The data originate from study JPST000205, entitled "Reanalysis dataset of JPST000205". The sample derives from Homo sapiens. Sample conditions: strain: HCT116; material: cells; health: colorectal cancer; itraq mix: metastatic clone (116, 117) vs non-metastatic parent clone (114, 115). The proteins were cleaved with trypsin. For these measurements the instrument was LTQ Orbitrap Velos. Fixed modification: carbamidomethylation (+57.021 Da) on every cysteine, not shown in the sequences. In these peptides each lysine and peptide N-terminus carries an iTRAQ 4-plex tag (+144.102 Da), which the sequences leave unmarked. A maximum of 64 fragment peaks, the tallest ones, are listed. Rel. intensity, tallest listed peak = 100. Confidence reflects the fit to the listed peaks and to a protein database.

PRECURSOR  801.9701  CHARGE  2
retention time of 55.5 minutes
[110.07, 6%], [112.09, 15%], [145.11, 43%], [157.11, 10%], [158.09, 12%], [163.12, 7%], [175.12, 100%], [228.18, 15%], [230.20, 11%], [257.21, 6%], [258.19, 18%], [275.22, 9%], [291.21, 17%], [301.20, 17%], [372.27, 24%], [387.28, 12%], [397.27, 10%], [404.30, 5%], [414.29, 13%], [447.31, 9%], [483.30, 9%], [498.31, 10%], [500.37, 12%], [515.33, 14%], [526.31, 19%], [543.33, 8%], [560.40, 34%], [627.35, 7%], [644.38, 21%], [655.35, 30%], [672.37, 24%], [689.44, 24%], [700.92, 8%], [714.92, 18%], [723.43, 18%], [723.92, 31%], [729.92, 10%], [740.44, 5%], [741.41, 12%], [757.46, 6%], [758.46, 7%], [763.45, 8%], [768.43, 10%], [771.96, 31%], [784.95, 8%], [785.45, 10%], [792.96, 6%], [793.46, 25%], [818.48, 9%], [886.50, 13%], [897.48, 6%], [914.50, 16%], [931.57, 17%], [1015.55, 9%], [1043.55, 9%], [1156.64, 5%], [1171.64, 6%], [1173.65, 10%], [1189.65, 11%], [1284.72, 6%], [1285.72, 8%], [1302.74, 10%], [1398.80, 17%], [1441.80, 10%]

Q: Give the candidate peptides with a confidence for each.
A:
#1 LREEIEELKR	0.99

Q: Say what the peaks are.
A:
imm R-NH3	112.09
intact tag	145.11
y(1)-H2O	157.11
y(1)-NH3	158.09
y(1)	175.12
a(1)	230.20
b(1)	258.19
b(2)-NH3	397.27
b(2)	414.29
y(2)	447.31
a(3)	515.33
b(3)-NH3	526.31
y(3)	560.40
a(4)	644.38
b(4)-NH3	655.35
b(4)	672.37
y(4)	689.44
b(9)^2	714.92
a(5)	757.46
b(5)-NH3	768.43
b(5)	785.45
p-H2O^2	792.96
p-NH3^2	793.46
y(5)	818.48
a(6)	886.50
b(6)-NH3	897.48
b(6)	914.50
y(6)	931.57
a(7)	1015.55
b(7)	1043.55
b(8)	1156.64
y(8)-H2O	1171.64
y(8)	1189.65

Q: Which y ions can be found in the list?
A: y1, y2, y3, y4, y5, y6 and y8.

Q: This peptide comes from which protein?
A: General vesicular transport factor p115 (USO1, O60763), residues 735 to 744.

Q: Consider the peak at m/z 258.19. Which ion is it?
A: It is b(1) at m/z 258.19: the first residue (L), charge 1+.